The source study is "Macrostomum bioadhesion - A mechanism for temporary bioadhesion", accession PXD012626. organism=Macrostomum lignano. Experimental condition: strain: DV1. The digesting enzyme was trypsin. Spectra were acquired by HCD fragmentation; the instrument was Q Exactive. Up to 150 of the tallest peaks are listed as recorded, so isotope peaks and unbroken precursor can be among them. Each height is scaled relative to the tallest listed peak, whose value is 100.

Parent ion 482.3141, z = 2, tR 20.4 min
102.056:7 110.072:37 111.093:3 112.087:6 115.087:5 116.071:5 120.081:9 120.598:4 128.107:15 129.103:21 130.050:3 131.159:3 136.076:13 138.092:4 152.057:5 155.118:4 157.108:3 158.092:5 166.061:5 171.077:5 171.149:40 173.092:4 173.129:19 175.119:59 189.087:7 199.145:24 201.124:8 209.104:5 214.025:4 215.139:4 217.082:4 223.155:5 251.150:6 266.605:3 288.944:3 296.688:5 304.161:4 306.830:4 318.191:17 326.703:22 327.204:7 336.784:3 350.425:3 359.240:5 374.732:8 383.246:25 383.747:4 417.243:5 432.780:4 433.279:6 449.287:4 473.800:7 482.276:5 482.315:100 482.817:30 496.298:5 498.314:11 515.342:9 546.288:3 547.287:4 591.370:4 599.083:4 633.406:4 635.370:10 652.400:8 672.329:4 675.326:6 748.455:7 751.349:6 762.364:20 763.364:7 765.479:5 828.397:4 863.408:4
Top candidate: VVIHALRR, confident
Chemical formula: C43H78N16O9; Precursor error: -0.1 ppm; Explained intensity: 63%; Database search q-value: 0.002; Precursor neutral mass: 962.614 Da
Labelled peaks: Imm-H (110.072); Imm-R-NH3 (112.087); y1-H2O (157.108); y1-NH3 (158.092); a2 (171.149); y1 (175.119); b2 (199.145); internal-HA (209.104); internal-IH-CO (223.155); internal-IH (251.150); y5-NH3++ (318.191); y5++ (326.703); y5++ isotope (327.204); y6-NH3++ (374.732); y6++ (383.246); y6++ isotope (383.747); y7++ (432.780); b4 (449.287); parent-NH3++ (473.800); parent++ (482.315); parent++ isotope (482.817); y4-NH3 (498.314); y4 (515.342); b6 (633.406); y5-NH3 (635.370); y5 (652.400); y6-NH3 (748.455); y6 (765.479)